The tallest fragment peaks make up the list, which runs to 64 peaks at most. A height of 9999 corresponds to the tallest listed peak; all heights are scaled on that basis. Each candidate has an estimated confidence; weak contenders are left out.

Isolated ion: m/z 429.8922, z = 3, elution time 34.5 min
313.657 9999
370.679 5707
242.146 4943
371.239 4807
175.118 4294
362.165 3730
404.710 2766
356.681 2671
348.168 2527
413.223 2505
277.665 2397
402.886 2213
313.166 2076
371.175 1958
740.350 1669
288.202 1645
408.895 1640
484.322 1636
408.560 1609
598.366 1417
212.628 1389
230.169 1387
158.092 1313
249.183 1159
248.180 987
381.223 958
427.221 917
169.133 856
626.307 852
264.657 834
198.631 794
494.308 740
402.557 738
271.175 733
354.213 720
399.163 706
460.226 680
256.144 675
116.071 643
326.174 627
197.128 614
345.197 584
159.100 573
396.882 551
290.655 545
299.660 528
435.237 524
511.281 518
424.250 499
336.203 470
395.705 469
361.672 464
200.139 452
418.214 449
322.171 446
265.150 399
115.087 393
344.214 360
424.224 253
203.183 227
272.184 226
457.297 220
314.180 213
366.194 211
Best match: (+229.16)-H(+57.02)SDNIM(+15.99)IR, probability 90%
PTMs: a TMT 6/10/11-plex tag on the N-terminus, carbamidomethylation on H1 and oxidation on M6; Molecular formula: C50[13C]4H91N16[15N]O17S; Monoisotopic mass: 1286.6604 Da; Precursor error: -4.4 ppm; Matched intensity: 53%; Cleavages seen: 7 of 7; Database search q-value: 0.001
Matched peaks: {"y1-NH3": 158.09, "y1": 175.12, "b1++": 212.63, "intact tag": 230.17, "b2++": 256.14, "y2-NH3": 271.18, "y2": 288.20, "b3++": 313.66, "b4-H2O++": 361.67, "b4-NH3++": 362.17, "b4++": 370.68, "y3-CH4SO": 371.24, "prec-CH4SO+++": 408.56, "prec-CH4SO+++ M+1": 408.90, "y3-NH3": 418.21, "b1": 424.25, "b5++": 427.22, "y3": 435.24, "y4-CH4SO": 484.32, "b2": 511.28, "y5-CH4SO": 598.37, "b3": 626.31, "b4": 740.35}

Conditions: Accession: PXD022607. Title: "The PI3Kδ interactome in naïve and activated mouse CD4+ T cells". The sample derives from Mus musculus. The proteins underwent trypsin digestion. The fragmentation method was HCD, and the measurements were made on Q Exactive Plus.